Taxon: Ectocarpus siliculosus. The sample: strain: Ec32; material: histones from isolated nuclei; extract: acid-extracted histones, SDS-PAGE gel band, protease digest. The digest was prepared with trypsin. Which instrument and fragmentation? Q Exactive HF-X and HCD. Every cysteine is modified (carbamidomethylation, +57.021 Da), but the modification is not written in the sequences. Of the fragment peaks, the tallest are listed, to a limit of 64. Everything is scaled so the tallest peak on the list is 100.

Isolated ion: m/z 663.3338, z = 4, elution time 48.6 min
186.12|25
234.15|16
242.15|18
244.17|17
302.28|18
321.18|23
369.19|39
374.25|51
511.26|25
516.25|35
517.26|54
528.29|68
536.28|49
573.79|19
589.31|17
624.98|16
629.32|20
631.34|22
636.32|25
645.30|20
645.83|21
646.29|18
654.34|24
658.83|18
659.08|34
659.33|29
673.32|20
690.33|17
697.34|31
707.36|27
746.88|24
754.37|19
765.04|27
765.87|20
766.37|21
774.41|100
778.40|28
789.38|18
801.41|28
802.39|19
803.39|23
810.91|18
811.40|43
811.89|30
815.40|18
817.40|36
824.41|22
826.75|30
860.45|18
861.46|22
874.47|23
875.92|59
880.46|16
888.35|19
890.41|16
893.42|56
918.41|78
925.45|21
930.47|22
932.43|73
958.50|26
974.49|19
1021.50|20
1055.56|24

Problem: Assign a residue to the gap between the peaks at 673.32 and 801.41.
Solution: Peak-to-peak difference 128.09; matches lysine (K), residue mass 128.09.

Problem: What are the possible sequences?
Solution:
1. ATGKAEDKVEEVSEGVKDAASEVSSK: 0.99

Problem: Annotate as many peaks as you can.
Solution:
ion	m/z
y2	234.15
y3	321.18
y10 2+	511.26
y12 2+	589.31
b18 3+	624.98
b12 2+	629.32
y6	636.32
y13-NH3 2+	645.30
p-H2O 4+	658.83
p-NH3 4+	659.08
p-NH3 4+ M+1	659.33
b7	673.32
y7-NH3	690.33
y14 2+	697.34
y7	707.36
y15 2+	746.88
y22 3+	765.04
b15 2+	765.87
b15 2+ M+1	766.37
y8	778.40
b8	801.41
y16-H2O 2+	802.39
y16 2+	811.40
b16 2+	815.40
y24 3+	826.75
y17 2+	875.92
y9	893.42
y18 2+	925.45
y10	1021.50